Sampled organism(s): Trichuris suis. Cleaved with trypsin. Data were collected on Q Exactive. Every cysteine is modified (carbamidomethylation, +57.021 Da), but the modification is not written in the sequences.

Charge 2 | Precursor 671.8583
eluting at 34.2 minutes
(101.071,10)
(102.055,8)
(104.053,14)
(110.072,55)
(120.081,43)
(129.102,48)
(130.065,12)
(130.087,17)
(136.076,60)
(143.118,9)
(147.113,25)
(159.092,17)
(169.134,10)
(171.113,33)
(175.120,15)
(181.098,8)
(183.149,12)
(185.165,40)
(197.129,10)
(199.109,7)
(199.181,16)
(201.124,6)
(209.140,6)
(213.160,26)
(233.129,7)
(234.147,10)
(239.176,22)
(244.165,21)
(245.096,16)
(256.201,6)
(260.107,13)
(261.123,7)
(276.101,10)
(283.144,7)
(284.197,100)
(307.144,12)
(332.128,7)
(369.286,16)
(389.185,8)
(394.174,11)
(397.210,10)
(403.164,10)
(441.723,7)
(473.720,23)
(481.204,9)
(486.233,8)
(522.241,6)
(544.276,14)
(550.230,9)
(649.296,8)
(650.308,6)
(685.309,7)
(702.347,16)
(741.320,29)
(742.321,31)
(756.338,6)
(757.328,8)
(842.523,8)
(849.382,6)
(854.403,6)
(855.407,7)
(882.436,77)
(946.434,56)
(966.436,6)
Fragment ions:
147.11  y1
234.15  y2
397.21  y3
544.28  y4
702.35  y6
849.38  y7
946.43  y8
473.72  y8²⁺
171.11  b2
284.20  b3
129.10  y1-H2O
130.09  y1-NH3
882.44  y8-CH4SO
441.72  y8-CH4SO²⁺
143.12  a2
256.20  a3
332.13  int PM(+15.99)S
403.16  int PM(+15.99)SA
550.23  int PM(+15.99)SAF
104.05  Imm-M
120.08  Imm-F
136.08  Imm-Y
Potential peptides:
1) LGLIPM(+15.99)SAFYSK (99%)
PTMs: oxidation on M6; Formula: C63H99N13O17S; Theoretical neutral mass: 1341.7003 Da; Precursor mass error: +1.3 ppm; Bond coverage: 9 of 11; Observed mass: 1341.702 Da
Probable second peptide in the scan: VLM(+15.99)QLPYSSCK (2+), giving b2 213.16, y2 307.14, y3 394.17, y4 481.20, y6 741.32, y7 854.40